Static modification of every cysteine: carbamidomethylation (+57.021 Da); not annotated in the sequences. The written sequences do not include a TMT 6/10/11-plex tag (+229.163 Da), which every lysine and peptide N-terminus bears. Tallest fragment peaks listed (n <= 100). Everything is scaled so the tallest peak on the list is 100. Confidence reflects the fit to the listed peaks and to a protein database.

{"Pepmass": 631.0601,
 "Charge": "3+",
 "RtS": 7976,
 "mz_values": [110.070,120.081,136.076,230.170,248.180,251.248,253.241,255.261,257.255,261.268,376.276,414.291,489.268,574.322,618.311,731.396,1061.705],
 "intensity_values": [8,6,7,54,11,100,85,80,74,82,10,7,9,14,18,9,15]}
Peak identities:
376.276,y1
1061.705,y5
489.268,b2
618.311,b3
731.396,b4
230.170,whole tag
Rank 1: MQEIVSQLKK 90%
Modified residues: only the fixed ones; Elemental formula: C76[13C]12H154N17[15N]3O22S; Monoisotopic mass: 1890.1581 Da; Explained intensity: 19%; Bonds covered: 5 of 9; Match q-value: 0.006; Source protein: Myosin VI (MGAL_10B023042, A0A8B6H0Z6); Position in protein: 862-871; Neutral mass: 1890.158 Da; Residues the ladder does not order: M1-Q2, S6-K9

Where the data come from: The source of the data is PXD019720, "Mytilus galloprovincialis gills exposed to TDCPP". Sample: Mytilus galloprovincialis. The sample: run type: fraction series; material: gills; mixed conditions: control, solvent control (acetone) and TDCPP 10 µg/L at 7 and 28 days; extract: high pH reversed-phase peptide fraction; fraction: fraction 8. The protein sample was treated with trypsin for digestion. The instrument used was LTQ Orbitrap Elite.